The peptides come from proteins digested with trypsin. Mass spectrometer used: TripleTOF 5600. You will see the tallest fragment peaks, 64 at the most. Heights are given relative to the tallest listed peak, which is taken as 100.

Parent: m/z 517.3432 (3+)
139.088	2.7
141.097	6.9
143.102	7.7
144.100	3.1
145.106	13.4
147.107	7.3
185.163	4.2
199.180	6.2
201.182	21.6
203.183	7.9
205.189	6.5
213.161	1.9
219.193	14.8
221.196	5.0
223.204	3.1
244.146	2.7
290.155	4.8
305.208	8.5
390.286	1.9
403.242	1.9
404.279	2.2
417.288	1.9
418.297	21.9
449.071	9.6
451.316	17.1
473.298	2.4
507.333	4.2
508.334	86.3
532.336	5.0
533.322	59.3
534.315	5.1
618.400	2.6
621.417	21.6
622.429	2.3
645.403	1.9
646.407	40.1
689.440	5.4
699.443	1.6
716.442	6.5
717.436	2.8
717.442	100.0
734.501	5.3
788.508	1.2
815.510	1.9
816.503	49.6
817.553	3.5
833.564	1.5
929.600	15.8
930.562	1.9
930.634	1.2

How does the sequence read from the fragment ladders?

For precursor m/z 517.3432 and charge 3+: neutral mass 1549.008 Da.

We read the y series from the C-terminus, starting from water plus a proton (19.018):
y1 451.316: +432.298 = K(+304.21)
y2 508.334: +57.018 = G
y3 621.417: +113.083 = L/I
y4 734.501: +113.084 = L/I
y5 833.564: +99.063 = V
What is left from the last y ion to MH+: 716.45 = a gap, left open

In the b series, reading runs from the N-terminus and begins at a proton (1.007):
b1 418.297: +417.290 = L/I with the terminal +304.21
b2 533.322: +115.025 = D
b3 646.407: +113.085 = L/I
b4 717.442: +71.035 = A
b5 816.503: +99.061 = V
b6 929.600: +113.097 = L/I
Gap from the last b ion to MH+ - H2O: 602.40 = a gap, left open

[+304.2054]-IDLAVLLGK[+304.2054] matches; calculated mass 1549.006 Da. Caveat: nothing in these steps tells L from I.

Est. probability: 0.99
Fragment assignments: 305.21 is cleaved tag, 417.29 is y5++, 418.30 is b1, 451.32 is y1, 508.33 is y2, 533.32 is b2, 618.40 is a3, 621.42 is y3, 646.41 is b3, 689.44 is a4, 699.44 is b4-H2O, 717.44 is b4, 734.50 is y4, 788.51 is a5, 816.50 is b5, 833.56 is y5, 929.60 is b6